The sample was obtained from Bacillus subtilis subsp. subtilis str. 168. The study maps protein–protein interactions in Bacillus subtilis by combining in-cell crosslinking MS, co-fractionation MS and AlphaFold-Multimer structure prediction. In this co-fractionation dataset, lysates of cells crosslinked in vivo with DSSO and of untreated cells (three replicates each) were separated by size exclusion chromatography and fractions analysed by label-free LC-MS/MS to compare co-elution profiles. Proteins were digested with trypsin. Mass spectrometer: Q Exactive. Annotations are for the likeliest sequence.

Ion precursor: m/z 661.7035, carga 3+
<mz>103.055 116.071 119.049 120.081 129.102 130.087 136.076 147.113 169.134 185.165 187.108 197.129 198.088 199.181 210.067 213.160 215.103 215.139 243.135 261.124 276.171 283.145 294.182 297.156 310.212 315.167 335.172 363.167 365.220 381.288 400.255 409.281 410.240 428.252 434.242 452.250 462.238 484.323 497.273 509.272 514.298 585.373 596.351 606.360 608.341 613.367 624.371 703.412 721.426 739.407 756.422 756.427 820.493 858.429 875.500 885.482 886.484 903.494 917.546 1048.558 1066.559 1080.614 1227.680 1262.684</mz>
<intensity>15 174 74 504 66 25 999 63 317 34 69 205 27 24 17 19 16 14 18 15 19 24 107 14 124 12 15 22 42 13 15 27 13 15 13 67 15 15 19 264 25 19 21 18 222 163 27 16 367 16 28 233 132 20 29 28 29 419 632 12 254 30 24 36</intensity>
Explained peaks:
Imm-F 120.081
y1-H2O 129.102
y1-NH3 130.087
Imm-Y 136.076
y1 147.113
internal-PV-CO 169.134
internal-VL-CO 185.165
internal-PV 197.129
internal-VL 213.160
internal-TL 215.139
internal-VE(me) 243.135
internal-YP 261.124
y2-H2O 276.171
y2 294.182
internal-PVL 310.212
internal-VGSA 315.167
internal-GSAF 363.167
y3 365.220
b4 400.255
internal-PVLV 409.281
internal-TLNV 428.252
y4-H2O 434.242
y4 452.250
b5-NH3 497.273
y5 509.272
b5 514.298
a6 585.373
y6 608.341
b6 613.367
y7-H2O 703.412
y7 721.426
b7 756.427
y8 820.493
a8 875.500
b8-H2O 885.482
b8-H2O 13C 886.484
b8 903.494
y9 917.546
b9 1066.559
y10 1080.614
y11 1227.680
b11 1262.684
Proposed peptide: KGTLNVE(me)FYPVLVGSAFK
Match confidence: 0.90
Precursor mass error: +0.5 ppm
Matched intensity: 89%
Cleavages seen: 14 of 17
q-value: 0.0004
Protein match: Elongation factor G (fusA, P80868)
Taxon: Bacillus subtilis
Precursor neutral mass: 1982.089 Da